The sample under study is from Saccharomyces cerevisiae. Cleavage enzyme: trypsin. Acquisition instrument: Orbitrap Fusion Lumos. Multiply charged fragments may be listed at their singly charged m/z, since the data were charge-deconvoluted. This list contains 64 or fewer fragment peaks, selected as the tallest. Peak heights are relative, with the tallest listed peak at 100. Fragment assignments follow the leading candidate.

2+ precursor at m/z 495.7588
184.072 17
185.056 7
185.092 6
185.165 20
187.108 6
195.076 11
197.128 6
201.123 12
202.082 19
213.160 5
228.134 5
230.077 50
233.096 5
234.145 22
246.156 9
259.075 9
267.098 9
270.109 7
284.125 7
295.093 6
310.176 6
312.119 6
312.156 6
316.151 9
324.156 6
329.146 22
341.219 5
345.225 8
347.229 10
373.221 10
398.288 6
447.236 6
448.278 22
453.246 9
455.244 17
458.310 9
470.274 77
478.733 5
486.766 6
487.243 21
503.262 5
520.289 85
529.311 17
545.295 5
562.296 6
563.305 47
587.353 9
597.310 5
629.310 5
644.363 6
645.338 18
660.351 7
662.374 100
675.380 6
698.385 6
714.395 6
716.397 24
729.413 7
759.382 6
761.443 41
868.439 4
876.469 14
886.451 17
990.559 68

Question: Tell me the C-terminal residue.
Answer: K, that is, lysine.

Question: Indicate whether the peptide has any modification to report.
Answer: No, there is none to report.

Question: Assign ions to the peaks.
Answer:
internal LS: 201.123
a2: 202.082
b2: 230.077
y2: 234.145
b3-NH3: 312.119
internal VDT: 316.151
b3: 329.146
y3: 347.229
y4: 448.278
prec-NH3^2+: 487.243
y5-H2O: 545.295
y5: 563.305
y6-H2O: 644.363
y6: 662.374
y7: 761.443
y8: 876.469

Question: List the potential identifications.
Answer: NDVVDTLSK
P(correct): 0.99

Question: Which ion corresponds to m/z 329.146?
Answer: The ion at m/z 329.146 is b3, corresponding to the first 3 residues (NDV), charge 1+.

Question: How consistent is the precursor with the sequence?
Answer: The calculated m/z equals 495.7587; accordingly, the error equals +0.1 ppm.

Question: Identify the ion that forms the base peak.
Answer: m/z 662.374 represents y6, namely the last 6 residues (VDTLSK), charge 1+.

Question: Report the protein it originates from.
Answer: U3 small nucleolar RNA-associated protein MPP10 (MPP10, P47083), residues 551 to 559.